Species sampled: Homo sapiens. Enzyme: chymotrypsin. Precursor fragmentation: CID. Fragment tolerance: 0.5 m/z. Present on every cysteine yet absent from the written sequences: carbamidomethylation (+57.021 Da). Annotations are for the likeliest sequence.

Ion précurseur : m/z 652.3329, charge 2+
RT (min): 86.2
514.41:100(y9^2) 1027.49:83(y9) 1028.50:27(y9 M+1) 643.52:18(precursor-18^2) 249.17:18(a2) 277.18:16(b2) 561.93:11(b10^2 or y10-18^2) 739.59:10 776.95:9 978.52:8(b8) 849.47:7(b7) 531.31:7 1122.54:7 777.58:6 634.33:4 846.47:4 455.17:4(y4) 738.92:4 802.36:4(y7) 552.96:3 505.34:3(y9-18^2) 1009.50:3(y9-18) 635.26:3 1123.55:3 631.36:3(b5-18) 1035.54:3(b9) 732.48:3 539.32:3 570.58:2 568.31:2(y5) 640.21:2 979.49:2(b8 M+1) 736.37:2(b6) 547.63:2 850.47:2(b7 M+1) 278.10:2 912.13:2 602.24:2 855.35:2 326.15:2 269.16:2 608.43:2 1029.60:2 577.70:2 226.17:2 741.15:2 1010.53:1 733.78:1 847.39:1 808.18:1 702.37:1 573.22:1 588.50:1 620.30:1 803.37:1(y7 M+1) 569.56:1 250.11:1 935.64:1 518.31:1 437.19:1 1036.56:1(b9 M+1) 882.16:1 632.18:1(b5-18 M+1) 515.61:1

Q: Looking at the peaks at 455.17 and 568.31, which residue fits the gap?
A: Between the peaks lies a gap of 113.14, matching leucine or isoleucine (L/I), for which the residue mass is 113.08.

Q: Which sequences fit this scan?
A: YLPKFSIEGSY - 0.99

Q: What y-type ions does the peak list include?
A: y4, y5, y7 and y9.

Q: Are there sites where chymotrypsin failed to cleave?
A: 2, C-terminal to Y1 and F5.

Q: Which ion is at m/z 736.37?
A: Peak m/z 736.37 -> b6: the first 6 residues (YLPKFS), charge 1+.

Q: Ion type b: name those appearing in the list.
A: b2, b6, b7, b8 and b9.